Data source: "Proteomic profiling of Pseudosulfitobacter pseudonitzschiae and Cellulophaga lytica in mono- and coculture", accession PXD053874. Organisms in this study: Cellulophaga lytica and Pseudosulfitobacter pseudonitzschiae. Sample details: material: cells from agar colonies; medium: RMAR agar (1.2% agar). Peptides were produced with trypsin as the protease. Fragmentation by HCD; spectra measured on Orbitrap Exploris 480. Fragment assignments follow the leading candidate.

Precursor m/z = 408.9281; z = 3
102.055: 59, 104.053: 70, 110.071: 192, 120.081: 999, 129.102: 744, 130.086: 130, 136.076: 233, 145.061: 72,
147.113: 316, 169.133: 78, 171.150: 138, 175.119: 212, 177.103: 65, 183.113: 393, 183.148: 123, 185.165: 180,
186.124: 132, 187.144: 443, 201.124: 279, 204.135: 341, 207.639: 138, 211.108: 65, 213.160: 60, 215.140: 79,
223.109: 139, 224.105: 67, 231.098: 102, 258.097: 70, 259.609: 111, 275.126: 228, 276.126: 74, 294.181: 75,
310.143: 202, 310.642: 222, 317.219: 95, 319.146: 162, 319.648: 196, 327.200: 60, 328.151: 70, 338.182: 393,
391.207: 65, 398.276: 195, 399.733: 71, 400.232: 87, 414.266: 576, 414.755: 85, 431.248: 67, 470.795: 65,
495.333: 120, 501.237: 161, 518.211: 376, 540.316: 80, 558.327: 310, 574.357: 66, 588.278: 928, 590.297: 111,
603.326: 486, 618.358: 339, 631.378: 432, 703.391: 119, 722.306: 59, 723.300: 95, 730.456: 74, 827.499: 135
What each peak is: y1 +K at 147.113 | y5 at 574.357 | y6 +G at 631.378 | y8 +PV at 827.499 | y9(2+) +L at 470.795 | b2 +GK at 186.124 | b4 +VL at 398.276 | b5 +P at 495.333 | y1-18 at 129.102 | y1-17 at 130.086 | E immonium at 102.055
Sequences that fit:
1) GKVLPVGGIKEK: strong, 90%
PTMs: none
Precursor mass error: +1.9 ppm
Bonds covered: 7 of 11
Protein match: Lon protease (lon, F0RGJ1)
Protein positions: 743-754
Species: Cellulophaga lytica